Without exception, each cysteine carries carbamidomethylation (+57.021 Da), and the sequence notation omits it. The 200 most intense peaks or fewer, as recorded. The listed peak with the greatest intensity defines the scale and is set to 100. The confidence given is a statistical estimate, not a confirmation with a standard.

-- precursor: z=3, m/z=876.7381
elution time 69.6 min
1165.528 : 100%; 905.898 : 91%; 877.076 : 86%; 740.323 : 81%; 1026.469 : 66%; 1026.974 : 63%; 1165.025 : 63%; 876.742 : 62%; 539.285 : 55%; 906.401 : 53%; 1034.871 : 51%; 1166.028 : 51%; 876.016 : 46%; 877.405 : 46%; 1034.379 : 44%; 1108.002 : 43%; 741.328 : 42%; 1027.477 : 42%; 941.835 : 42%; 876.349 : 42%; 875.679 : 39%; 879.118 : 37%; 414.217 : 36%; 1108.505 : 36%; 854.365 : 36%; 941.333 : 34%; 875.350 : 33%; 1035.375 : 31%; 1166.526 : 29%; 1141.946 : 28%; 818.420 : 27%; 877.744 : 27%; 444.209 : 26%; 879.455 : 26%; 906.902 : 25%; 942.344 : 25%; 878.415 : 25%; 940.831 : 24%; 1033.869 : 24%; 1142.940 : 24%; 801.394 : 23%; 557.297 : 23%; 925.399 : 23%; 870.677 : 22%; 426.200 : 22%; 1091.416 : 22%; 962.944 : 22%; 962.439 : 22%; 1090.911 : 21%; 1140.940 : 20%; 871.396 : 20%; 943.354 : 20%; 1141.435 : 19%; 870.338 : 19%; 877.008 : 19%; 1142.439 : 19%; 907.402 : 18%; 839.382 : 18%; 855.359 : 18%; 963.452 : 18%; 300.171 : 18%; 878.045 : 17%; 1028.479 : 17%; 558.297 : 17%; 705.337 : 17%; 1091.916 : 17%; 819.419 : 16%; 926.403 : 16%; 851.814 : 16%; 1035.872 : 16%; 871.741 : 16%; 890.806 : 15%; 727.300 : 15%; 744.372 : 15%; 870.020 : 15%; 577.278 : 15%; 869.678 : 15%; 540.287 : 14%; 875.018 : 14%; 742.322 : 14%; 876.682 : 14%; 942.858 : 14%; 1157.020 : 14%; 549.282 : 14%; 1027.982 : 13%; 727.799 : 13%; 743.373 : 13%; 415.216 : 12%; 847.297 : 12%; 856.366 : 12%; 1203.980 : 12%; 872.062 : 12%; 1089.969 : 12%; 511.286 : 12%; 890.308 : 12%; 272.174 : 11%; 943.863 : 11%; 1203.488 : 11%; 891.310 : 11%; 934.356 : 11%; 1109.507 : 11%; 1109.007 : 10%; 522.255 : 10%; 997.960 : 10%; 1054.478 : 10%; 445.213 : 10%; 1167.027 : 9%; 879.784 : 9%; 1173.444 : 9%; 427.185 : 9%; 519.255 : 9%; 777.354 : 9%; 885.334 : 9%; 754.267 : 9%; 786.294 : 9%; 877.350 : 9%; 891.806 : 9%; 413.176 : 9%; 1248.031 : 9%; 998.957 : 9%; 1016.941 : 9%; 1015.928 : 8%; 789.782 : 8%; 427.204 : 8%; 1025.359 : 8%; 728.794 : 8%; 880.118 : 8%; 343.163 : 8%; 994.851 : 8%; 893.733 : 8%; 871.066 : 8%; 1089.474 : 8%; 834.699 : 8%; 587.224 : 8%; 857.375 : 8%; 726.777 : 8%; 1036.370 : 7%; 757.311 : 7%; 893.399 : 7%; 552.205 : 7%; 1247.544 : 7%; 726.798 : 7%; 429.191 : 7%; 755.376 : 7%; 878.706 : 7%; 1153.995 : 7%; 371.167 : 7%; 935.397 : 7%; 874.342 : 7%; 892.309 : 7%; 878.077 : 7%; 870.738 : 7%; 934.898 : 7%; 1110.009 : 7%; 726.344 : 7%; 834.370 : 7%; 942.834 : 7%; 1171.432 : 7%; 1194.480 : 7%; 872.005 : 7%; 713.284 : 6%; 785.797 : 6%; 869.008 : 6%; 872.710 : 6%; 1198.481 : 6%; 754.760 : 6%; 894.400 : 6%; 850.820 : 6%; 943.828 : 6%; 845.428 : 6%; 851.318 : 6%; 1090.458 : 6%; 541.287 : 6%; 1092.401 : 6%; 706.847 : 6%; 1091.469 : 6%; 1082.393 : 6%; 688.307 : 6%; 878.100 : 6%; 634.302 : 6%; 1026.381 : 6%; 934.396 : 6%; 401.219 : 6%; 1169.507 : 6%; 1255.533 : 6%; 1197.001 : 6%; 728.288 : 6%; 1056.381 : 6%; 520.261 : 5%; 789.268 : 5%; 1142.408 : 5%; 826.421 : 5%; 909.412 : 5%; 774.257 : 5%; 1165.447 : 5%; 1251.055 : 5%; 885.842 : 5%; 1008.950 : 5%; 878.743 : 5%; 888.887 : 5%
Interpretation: LWNYGALPQTWEDPNHVDEDTK (confidence 90%)
Formula: C118H166N30O39 | Theoretical neutral mass: 2627.1928 Da | Backbone bonds with an ion: 8 of 21 | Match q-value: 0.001 | Observed mass: 2627.192 Da | Order not shown by the fragments: L1-W2, P8-E12, P14-K22
Fragment ions: y9 = 1054.478 | y10 = 1169.507 | y15²⁺ = 905.898 | y16²⁺ = 962.439 | y17²⁺ = 997.960 | y18²⁺ = 1026.469 | y19²⁺ = 1108.002 | y20²⁺ = 1165.025 | b2 = 300.171 | b3 = 414.217 | b4 = 577.278 | b5 = 634.302 | b6 = 705.337 | b7 = 818.420 | b6-NH3 = 688.307 | b7-NH3 = 801.394 | a2 = 272.174 | a4 = 549.282 | p-H2O³⁺ = 870.738 | p³⁺ = 876.742 | internal-PQTWED = 757.311 | b7 13C = 819.419 | p-H2O³⁺ 13C = 871.066 | p-H2O³⁺ 13C2 = 871.396 | p³⁺ 13C = 877.076 | p³⁺ 13C2 = 877.405 | p³⁺ 13C3 = 877.744 | y15²⁺ 13C = 906.401 | y15²⁺ 13C2 = 906.902 | y15²⁺ 13C3 = 907.402 | y16²⁺ 13C = 962.944 | y16²⁺ 13C2 = 963.452 | y18²⁺ 13C = 1026.974 | y18²⁺ 13C2 = 1027.477 | y18²⁺ 13C3 = 1027.982 | y19²⁺ 13C = 1108.505 | y19²⁺ 13C2 = 1109.007 | y19²⁺ 13C3 = 1109.507 | y20²⁺ 13C = 1165.528 | y20²⁺ 13C2 = 1166.028 | y20²⁺ 13C3 = 1166.526

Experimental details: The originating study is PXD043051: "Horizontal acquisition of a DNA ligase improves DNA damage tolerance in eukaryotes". The sample originates from Adineta vaga. Peptides were generated by digestion with trypsin. Instrument used: timsTOF Pro.